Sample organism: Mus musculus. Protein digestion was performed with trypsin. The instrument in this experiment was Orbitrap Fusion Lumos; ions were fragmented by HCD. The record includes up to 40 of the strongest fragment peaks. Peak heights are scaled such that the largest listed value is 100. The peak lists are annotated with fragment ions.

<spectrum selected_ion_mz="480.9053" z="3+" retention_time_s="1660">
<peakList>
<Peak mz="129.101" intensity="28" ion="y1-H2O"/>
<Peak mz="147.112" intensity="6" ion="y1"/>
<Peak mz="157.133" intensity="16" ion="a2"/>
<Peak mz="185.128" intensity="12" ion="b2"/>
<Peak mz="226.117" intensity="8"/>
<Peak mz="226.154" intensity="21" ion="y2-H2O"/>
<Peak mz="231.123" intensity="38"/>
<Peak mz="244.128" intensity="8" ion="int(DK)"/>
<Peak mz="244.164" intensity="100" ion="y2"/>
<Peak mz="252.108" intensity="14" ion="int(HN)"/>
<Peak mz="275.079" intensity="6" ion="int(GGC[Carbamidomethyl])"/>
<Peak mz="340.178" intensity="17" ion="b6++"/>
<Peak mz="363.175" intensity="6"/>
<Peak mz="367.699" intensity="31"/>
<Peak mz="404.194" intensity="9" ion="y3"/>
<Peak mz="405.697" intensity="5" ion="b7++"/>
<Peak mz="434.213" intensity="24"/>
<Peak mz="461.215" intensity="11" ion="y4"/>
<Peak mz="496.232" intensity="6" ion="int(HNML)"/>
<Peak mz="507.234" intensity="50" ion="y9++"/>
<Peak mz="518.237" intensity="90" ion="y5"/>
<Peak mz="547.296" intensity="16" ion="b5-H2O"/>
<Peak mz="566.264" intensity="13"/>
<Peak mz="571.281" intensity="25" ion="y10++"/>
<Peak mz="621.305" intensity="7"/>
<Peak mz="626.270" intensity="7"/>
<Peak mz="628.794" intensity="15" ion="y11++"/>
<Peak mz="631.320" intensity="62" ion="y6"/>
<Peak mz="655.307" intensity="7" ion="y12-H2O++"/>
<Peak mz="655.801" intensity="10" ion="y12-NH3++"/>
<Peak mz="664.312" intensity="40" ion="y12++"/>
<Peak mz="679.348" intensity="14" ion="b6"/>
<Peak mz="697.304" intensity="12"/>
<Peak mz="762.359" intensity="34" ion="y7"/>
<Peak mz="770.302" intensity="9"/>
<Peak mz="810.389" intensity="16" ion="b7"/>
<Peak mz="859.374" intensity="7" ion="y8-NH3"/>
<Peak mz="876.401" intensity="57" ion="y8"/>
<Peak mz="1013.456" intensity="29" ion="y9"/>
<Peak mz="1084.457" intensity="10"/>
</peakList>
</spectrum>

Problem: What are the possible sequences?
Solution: IADKHNMLGGC[Carbamidomethyl]PK
Posterior probability: 99%
Competing matches: -

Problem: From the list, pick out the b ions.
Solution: b2, b6 and b7.

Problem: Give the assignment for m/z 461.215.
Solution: m/z 461.215 is y4: the last 4 residues (GCPK), charge 1+.

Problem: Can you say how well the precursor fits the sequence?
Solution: The calculated m/z equals 480.9077; accordingly, the error equals -5.0 ppm.